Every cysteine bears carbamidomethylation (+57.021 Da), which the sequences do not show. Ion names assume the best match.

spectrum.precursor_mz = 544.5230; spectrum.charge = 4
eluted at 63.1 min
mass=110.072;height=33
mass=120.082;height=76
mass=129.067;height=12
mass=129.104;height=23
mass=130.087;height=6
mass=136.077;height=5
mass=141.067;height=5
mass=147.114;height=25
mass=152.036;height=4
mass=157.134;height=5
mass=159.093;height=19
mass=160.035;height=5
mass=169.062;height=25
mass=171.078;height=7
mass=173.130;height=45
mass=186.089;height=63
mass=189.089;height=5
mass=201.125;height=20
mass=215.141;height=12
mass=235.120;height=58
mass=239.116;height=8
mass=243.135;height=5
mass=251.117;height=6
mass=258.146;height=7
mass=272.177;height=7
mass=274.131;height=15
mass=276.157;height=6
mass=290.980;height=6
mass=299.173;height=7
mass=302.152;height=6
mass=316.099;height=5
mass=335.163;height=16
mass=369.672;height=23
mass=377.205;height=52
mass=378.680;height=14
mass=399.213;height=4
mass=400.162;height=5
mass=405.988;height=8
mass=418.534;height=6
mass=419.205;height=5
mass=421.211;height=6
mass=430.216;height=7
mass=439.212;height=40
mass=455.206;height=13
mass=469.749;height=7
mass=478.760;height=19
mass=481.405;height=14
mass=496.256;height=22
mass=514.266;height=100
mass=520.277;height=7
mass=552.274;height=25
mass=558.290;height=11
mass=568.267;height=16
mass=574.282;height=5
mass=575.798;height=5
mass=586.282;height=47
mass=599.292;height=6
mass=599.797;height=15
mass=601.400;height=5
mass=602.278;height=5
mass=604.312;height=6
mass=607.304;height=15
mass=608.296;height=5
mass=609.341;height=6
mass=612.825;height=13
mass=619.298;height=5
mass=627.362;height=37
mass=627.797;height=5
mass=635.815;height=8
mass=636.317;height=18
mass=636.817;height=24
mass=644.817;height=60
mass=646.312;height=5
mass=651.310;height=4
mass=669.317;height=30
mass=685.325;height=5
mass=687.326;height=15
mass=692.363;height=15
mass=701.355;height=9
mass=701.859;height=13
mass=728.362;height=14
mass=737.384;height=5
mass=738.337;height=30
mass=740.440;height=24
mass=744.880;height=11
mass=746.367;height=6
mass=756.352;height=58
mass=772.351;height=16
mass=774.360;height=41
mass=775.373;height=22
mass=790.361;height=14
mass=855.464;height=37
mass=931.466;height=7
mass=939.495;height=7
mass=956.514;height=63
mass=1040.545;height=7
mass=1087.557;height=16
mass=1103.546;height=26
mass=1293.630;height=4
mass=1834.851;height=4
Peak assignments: y1 +K = 147.114, y2 +E = 276.157, y3 +T = 377.205, y4 +H = 514.266, y6 +LI = 740.440, y7 +D = 855.464, y8 +T = 956.514, y8 2+ = 478.760, y9 +M[+15.9949] = 1103.546, y9 2+ = 552.274, y11 2+ +GQ = 644.817, y11 3+ = 430.216, y12 2+ +I = 701.355, y13 2+ +S = 744.880, b2 +HP = 235.120, b4 +GF = 439.212, b5 +F = 586.282, b6 +T = 687.326, b7 +S = 774.360, y1-H2O = 129.104, y1-NH3 = 130.087, y2-H2O = 258.146, y4-H2O = 496.256, y5-H2O = 609.341, y8-NH3 = 939.495, y8-H2O 2+ = 469.749, y9-CH4SO 2+ = 520.277, y10-H2O 2+ = 607.304, y11-H2O 2+ = 635.815, y12-H2O 2+ = 692.363, b3-H2O = 274.131, b5-H2O = 568.267, b6-H2O = 669.317, b6-H2O 2+ = 335.163, b7-H2O = 756.352, b7-H2O 2+ = 378.680, a5 = 558.290, a7 = 746.367, internal TS-H2O = 171.078, internal SI-CO = 173.130, internal GQ = 186.089, internal TS = 189.089, internal SI = 201.125, internal HT = 239.116, internal IGQ = 299.173, internal PGF = 302.152, immonium H = 110.072, immonium F = 120.082, y12 2+ M+1 = 701.859
Candidates:
1. HPGFFTSIGQM[+15.9949]TDLIHTEK, 99%
Mods: oxidation on M11
Calculated monoisotopic mass: 2174.0466 Da
Bonds covered: 14 of 18
Residues whose order the peaks leave open: H1-P2, G3-F4, G9-Q10

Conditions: The material is from Homo sapiens. Fragmentation type: HCD.